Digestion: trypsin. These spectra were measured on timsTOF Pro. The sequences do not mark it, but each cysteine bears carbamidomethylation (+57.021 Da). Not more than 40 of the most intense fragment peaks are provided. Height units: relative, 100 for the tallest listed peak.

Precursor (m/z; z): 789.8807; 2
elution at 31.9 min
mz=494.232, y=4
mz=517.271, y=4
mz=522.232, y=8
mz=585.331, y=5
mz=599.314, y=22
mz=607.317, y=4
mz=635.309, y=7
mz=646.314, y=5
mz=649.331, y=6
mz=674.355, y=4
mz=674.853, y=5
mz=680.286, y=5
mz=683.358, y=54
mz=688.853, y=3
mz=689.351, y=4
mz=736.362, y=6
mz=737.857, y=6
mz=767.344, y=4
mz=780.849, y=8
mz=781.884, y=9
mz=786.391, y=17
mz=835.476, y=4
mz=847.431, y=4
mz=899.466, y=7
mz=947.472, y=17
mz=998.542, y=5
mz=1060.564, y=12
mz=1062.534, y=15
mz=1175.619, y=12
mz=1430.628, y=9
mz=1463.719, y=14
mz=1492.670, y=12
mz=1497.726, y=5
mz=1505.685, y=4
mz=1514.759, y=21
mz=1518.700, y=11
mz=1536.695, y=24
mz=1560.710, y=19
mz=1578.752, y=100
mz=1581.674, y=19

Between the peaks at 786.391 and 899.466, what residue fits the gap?
The separation is 113.075, consistent with leucine or isoleucine (L/I) at residue mass 113.084.

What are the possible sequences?
- DSSNLYLHM[+15.9949]NQLK - firm, 98%

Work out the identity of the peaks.
585.331 -> y(5)-CH4SO+, 649.331 -> y(5)+, 680.286 -> b(6)+, 688.853 -> y(11)++, 689.351 -> y(11)++ isotope, 786.391 -> y(6)+, 835.476 -> y(7)-CH4SO+, 899.466 -> y(7)+, 998.542 -> y(8)-CH4SO+, 1062.534 -> y(8)+, 1175.619 -> y(9)+, 1463.719 -> y(12)+, 1578.752 -> precursor+

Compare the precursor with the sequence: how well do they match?
From the calculated m/z, 789.8827, an error of -2.5 ppm follows.

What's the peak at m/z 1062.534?
Peak m/z 1062.534 -> y(8)+: the last 8 residues (YLHMNQLK), charge 1+.

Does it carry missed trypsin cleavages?
No site was missed.